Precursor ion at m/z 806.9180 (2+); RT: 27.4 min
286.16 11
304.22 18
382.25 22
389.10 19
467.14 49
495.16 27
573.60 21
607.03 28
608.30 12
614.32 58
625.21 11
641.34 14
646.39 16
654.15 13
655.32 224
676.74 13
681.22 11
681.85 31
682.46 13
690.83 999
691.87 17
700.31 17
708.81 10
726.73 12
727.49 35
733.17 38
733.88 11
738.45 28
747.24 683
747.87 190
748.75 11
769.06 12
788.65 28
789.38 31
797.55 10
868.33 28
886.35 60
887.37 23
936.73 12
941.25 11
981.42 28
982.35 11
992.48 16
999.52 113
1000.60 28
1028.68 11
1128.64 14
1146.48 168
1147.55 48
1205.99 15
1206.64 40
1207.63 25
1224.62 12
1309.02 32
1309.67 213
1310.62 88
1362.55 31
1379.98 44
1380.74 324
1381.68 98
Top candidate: MLGSPVDSVLFYAIT - secure, 99%
Calculated monoisotopic mass: 1611.8218 Da
Precursor error: -0.2 ppm
Share of listed intensity explained: 35%
Bonds covered: 5 of 14
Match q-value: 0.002
Protein match: Catenin beta-1 (CTNNB1, P35222)
Protein positions: 243-257
Measured neutral mass: 1611.821 Da
Peptide ends: one end was not made by the enzyme
Order not shown by the fragments: M1-V9, I14-T15
Peak assignments:
  467.14 y4+
  614.32 y5+
  727.49 y6+
  868.33 b9-H2O+
  886.35 b9+
  887.37 b9+ isotope
  981.42 b10-H2O+
  982.35 b10-H2O+ isotope
  999.52 b10+
  1000.60 b10+ isotope
  1146.48 b11+
  1147.55 b11+ isotope
  1206.64 y11-H2O+
  1207.63 y11-H2O+ isotope
  1309.67 b12+
  1310.62 b12+ isotope
  1362.55 b13-H2O+
  1380.74 b13+
  1381.68 b13+ isotope

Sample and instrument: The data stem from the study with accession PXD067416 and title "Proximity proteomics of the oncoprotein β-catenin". Taxonomy: Homo sapiens. Conditions of this sample: strain: HEK293T; material: cells, streptavidin pull-down of biotinylated proteins; genotype: BioID-CTNNB1 fusion, transient; treatment: biotin; dose: 50 µM biotin; time: 18 h biotin labelling; medium: DMEM with 10% fetal bovine serum. The peptides result from digestion with trypsin. Instrument used: LTQ Orbitrap Velos. Fragmentation used: CID. Expect fragment mass errors of up to 0.5 m/z.